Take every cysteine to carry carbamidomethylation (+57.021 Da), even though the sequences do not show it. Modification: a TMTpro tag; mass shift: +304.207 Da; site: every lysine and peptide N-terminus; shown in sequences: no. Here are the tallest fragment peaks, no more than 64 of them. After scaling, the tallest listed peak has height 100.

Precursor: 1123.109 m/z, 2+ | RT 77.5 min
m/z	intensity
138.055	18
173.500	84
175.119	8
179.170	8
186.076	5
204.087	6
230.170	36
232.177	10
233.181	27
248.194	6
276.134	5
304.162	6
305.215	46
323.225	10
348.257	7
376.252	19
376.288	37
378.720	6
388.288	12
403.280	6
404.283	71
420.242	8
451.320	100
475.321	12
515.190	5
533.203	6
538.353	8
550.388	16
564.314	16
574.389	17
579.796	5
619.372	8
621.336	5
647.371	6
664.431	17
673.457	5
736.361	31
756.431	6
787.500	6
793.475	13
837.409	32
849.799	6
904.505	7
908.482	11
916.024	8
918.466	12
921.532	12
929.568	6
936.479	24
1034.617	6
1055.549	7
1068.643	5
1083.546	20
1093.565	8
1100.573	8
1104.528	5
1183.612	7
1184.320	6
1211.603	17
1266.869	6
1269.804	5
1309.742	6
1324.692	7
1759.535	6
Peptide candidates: {"VCGDTVFQLQENVK": "99%"}
Calculated monoisotopic mass: 2244.2069 Da | Bond coverage: 13 of 13 | From protein: Integrin alpha-7 (Itga7, Q63258) | Protein's organism: Rattus norvegicus | Observed mass: 2244.203 Da
Fragment assignments:
276.13  int. FQ
305.22  intact tag
376.29  a_1+
404.28  b_1+
451.32  y_1+
550.39  y_2+
564.31  b_2+
621.34  b_3+
664.43  y_3+
736.36  b_4+
793.48  y_4+
837.41  b_5+
904.51  y_5-NH3+
908.48  a_6+
918.47  b_6-H2O+
921.53  y_5+
936.48  b_6+
1034.62  y_6+
1055.55  a_7+
1083.55  b_7+
1183.61  a_8+
1211.60  b_8+
1309.74  y_8+
1324.69  b_9+

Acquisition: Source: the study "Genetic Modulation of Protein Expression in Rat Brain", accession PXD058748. Organism of origin: Rattus norvegicus. Experimental condition: material: whole brain. The peptides result from digestion with trypsin. Instrument used: Orbitrap Fusion. Fragmentation used: HCD.